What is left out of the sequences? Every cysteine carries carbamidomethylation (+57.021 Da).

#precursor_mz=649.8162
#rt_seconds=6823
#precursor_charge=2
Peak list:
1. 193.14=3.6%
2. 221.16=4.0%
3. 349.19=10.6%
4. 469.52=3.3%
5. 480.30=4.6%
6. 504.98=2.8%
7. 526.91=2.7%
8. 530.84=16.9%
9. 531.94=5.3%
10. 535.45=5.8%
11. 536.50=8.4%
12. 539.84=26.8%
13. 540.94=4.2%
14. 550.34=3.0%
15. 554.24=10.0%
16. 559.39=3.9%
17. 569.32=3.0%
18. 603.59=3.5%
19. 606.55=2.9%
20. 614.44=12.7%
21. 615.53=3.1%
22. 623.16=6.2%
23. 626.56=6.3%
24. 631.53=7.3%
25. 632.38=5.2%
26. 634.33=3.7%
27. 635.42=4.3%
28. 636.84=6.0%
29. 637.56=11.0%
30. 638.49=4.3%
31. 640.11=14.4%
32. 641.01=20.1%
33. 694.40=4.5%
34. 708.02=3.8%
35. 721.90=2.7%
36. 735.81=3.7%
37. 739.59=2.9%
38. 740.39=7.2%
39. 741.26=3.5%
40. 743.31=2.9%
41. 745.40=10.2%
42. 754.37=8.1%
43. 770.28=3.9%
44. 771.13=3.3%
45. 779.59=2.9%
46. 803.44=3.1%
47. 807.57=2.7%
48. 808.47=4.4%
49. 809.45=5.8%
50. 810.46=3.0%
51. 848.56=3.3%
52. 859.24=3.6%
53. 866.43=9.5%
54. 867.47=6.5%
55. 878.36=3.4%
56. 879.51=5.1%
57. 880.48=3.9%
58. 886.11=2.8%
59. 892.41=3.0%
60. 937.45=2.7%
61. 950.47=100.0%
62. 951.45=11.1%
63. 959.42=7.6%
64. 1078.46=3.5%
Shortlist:
- GYQPIWFEMK	almost certain, 98%
Modifications: none
Elemental formula: C63H87N13O15S
Monoisotopic mass: 1297.6165 Da
Precursor mass error: +1.0 ppm
Matched intensity: 49%
Backbone bonds with an ion: 5 of 9
Stretches of unproven order: G1-Y2, P4-I5, E8-K10
Explained peaks: 554.24 is y4, 740.39 is y5 +W, 950.47 is y7 +PI, 539.84 is y8 2+ +Q, 221.16 is b2 +GY, 349.19 is b3 +Q, 559.39 is b5 +PI, 745.40 is b6 +W, 892.41 is b7 +F, 530.84 is y8-H2O 2+, 193.14 is a2, 641.01 is parent-H2O 2+, 741.26 is y5 13C, 951.45 is y7 13C

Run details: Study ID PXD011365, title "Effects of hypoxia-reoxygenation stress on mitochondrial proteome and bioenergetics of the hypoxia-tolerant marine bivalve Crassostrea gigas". The sample was taken from Magallana gigas. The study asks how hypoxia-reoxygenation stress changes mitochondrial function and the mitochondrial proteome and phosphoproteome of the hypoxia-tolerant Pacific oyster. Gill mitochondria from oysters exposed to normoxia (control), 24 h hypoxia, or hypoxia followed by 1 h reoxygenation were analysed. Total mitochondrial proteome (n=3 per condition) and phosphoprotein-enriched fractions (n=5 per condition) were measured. The sample: material: gill mitochondria; extract: phosphoprotein-enriched mitochondrial proteins. Protease for the digest: trypsin. Fragmentation used: CID. Fragment masses are of low resolution, good to about 0.5 m/z.